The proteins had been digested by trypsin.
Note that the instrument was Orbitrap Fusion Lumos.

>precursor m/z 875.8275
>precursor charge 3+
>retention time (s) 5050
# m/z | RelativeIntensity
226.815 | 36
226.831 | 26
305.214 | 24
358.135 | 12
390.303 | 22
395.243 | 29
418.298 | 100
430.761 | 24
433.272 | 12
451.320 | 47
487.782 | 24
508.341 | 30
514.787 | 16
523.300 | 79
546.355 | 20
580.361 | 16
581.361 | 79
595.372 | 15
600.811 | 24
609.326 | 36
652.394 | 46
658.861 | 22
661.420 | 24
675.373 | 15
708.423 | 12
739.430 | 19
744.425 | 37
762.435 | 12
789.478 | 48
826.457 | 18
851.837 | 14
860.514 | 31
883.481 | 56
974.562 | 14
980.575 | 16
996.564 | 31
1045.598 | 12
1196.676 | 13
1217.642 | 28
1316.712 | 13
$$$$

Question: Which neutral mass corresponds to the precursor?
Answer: 2624.461 Da, obtained as 3 × (m/z − 1.00728).

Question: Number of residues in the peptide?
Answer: Peptide length = 22 residues.

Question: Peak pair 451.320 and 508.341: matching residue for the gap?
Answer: It works out to 57.021, which fits glycine (G) (residue mass 57.021).

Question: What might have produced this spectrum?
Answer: [TMTpro]-GVSLQANAGDVISIIGSSGSGK[TMTpro]
Probability: 99%

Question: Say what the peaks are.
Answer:
mz,ion
883.48,y7
789.48,b5
451.32,y1
652.39,y4
860.51,b6
996.56,y8
508.34,y2
1217.64,b10
661.42,b4
305.21,whole tag
739.43,y5
826.46,y6
595.37,y3
974.56,b7
1316.71,b11
1196.68,y10
1045.60,b8
762.44,y13^2
358.14,internal NAGD

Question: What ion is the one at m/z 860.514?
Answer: mz=860.514; ion=b6; description=the first 6 residues (GVSLQA), charge 1+

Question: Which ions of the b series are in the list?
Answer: b4, b5, b6, b7, b8, b10 and b11.

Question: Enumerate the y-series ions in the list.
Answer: y1, y2, y3, y4, y5, y6, y7, y8, y10 and y13.

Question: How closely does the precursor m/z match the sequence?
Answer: Computed m/z 875.8283, giving -0.9 ppm error.